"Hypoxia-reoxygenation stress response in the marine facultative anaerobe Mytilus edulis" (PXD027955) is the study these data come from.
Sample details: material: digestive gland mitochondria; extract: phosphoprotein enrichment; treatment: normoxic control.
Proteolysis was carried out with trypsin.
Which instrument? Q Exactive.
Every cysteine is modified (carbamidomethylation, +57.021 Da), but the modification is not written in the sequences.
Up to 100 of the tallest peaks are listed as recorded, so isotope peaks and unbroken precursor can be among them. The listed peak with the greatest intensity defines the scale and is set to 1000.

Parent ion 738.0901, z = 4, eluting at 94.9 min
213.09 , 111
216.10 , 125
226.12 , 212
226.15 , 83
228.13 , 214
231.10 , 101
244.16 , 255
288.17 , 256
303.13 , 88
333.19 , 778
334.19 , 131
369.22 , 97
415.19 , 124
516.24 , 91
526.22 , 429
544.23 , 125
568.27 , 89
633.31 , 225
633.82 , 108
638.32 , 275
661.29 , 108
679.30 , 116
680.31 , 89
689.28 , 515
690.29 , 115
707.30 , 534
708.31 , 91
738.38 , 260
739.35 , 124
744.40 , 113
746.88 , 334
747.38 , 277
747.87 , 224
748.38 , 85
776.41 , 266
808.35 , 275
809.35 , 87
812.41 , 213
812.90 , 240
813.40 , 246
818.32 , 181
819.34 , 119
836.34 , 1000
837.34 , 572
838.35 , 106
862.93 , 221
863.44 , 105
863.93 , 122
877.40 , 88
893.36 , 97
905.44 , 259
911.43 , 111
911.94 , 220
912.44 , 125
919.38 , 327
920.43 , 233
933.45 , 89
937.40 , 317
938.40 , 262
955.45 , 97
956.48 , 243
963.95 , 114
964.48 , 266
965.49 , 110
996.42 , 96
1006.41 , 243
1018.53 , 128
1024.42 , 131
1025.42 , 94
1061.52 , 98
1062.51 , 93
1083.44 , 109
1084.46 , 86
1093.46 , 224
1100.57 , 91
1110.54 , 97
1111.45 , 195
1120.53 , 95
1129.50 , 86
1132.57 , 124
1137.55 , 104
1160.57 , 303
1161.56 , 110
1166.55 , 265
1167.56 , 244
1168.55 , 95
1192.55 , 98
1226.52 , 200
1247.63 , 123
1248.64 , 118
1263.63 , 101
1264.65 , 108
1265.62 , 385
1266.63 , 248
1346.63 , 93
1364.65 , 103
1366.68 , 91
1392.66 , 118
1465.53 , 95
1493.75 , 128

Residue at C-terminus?
Lysine (K).

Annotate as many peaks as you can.
333.19 is y2 +WK, 964.48 is y7, 1166.55 is y9 +SD, 1265.62 is y10 +V, 633.31 is y10²⁺, 746.88 is y12²⁺ +NI, 812.41 is y13²⁺ +M, 862.93 is y14²⁺ +T, 415.19 is b3 +EER, 544.23 is b4 +E, 707.30 is b5 +Y, 836.34 is b6 +E, 937.40 is b7 +T, 1024.42 is b8 +S, 1111.45 is b9 +S, 1061.52 is y8-H2O, 1062.51 is y8-NH3, 1247.63 is y10-H2O, 911.43 is y15-NH3²⁺, 526.22 is b4-H2O, 689.28 is b5-H2O, 818.32 is b6-H2O, 919.38 is b7-H2O, 1006.41 is b8-H2O, 231.10 is a2, 516.24 is a4, 679.30 is a5, 996.42 is a8, 216.10 is int NT, 228.13 is int NI, 303.13 is int SNT, 334.19 is y2 13C, 680.31 is a5 13C, 690.29 is b5-H2O 13C, 747.38 is y12²⁺ 13C, 819.34 is b6-H2O 13C, 837.34 is b6 13C, 838.35 is b6 13C2, 911.94 is y15-NH3²⁺ 13C, 912.44 is y15-NH3²⁺ 13C2, 938.40 is b7 13C, 965.49 is y7 13C, 1025.42 is b8 13C, 1167.56 is y9 13C, 1248.64 is y10-H2O 13C, 1266.63 is y10 13C

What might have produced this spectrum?
EEREYETSSNTMNIVSDRDNFVWK (99%)

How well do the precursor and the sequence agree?
Expected m/z 738.0884; deviation +2.2 ppm.

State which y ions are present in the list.
y2, y7, y9, y10, y12, y13 and y14.